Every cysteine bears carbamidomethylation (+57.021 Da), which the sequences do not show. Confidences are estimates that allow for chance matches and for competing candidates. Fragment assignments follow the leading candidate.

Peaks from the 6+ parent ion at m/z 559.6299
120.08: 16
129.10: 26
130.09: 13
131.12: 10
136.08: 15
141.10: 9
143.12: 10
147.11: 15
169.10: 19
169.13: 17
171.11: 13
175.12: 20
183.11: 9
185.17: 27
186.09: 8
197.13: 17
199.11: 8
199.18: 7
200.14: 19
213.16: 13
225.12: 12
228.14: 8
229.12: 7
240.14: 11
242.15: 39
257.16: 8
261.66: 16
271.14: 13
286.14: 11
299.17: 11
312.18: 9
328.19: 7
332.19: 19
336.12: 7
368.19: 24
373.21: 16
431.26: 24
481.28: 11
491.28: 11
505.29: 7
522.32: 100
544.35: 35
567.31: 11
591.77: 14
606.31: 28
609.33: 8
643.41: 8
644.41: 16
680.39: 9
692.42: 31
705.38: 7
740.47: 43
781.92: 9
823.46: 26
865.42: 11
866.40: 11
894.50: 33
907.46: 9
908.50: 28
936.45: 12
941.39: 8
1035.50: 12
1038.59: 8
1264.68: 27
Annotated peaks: 175.12 (y1) | 225.12 (b2-NH3) | 240.14 (internal PAA) | 242.15 (b2) | 261.66 (y4++) | 271.14 (internal GVN) | 299.17 (internal QVA) | 312.18 (y2) | 368.19 (internal PAAQ) | 481.28 (internal PAAQL) | 505.29 (y4-NH3) | 522.32 (y4) | 591.77 (b10++) | 692.42 (y6) | 823.46 (y7) | 894.50 (y8) | 1035.50 (b9)
Best match: LQVEHPTTEM(+15.99)VSGVNLPAAQLQVAMGIPLHR
Probability correct: 90%
Modifications: oxidation on M10
Theoretical neutral mass: 3351.7432 Da
Mass error: -2.2 ppm
Explained intensity: 36%
Bond coverage: 9 of 30
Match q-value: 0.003
From protein: Biotin carboxylase (SMACR_09567, A0A8S8ZG96)
Residues the ladder does not order: L1-Q2, V3-E9, V11-V23, G26-I27, P28-L29

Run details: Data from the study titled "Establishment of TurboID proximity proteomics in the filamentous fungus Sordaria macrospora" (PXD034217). Sample origin: Sordaria macrospora. Recorded for this sample: material: mycelium; medium: Sordaria Westergaard's medium with 50 nM biotin and 40 mg/L arginine; time: 4 days growth; treatment: biotin boost 10 µM, 30 min; extract: biotin affinity purification (Strep-Tactin). The proteins underwent trypsin digestion. Instrument: Q Exactive HF. Processing: isotope clusters collapsed and converted to charge 1; other peaks left as measured.